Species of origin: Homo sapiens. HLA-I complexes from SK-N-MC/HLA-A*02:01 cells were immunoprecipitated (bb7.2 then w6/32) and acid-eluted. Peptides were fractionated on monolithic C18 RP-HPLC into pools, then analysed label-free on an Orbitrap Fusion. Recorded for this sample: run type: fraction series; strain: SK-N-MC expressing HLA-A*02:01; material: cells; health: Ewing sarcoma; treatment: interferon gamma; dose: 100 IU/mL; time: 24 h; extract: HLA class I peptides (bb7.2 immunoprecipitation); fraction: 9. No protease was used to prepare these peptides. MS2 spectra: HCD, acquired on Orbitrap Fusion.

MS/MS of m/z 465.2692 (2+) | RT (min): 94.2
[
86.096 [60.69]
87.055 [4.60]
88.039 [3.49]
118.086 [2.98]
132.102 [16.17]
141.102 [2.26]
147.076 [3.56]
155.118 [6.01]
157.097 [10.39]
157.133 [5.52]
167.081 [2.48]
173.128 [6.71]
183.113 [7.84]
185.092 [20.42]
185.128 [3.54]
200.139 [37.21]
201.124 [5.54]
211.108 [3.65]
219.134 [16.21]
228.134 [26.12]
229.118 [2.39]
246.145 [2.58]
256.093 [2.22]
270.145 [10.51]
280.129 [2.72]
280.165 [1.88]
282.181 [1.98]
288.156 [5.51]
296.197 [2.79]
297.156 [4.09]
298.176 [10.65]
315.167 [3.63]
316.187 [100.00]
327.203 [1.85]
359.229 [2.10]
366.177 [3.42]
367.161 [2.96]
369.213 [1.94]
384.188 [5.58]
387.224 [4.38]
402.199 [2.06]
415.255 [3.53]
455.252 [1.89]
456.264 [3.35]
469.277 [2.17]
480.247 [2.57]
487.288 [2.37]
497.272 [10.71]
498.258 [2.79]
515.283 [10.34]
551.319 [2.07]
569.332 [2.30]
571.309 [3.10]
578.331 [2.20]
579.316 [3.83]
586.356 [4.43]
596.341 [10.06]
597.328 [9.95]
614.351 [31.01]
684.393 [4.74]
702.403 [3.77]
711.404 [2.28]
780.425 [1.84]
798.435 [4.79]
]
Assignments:
* 132.102 = y1+
* 219.134 = y2+
* 316.187 = y3+
* 415.255 = y4+
* 702.403 = y7+
* 228.134 = b2+
* 315.167 = b3+
* 402.199 = b4+
* 515.283 = b5+
* 614.351 = b6+
* 711.404 = b7+
* 798.435 = b8+
* 201.124 = y2-H2O+
* 298.176 = y3-H2O+
* 684.393 = y7-H2O+
* 211.108 = b2-NH3+
* 297.156 = b3-H2O+
* 384.188 = b4-H2O+
* 497.272 = b5-H2O+
* 498.258 = b5-NH3+
* 596.341 = b6-H2O+
* 597.328 = b6-NH3+
* 780.425 = b8-H2O+
* 87.055 = a1+
* 200.139 = a2+
* 487.288 = a5+
* 586.356 = a6+
* 456.264 = p-H2O++
* 157.097 = int. PS-CO
* 167.081 = int. PS-H2O
* 185.092 = int. PS
* 270.145 = int. LSS-H2O
* 288.156 = int. LSS
* 387.224 = int. SSLV
* 86.096 = immonium L/I
Top hit: NLSSLVPSL
Est. probability: 99%
Modifications: none
Elemental formula: C41H72N10O14
Error: +1.0 ppm
Bond coverage: 7 of 8
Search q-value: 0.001
From protein: HEAT repeat-containing protein 5B (HEATR5B, Q9P2D3)
Species: Homo sapiens
Precursor neutral mass: 928.524 Da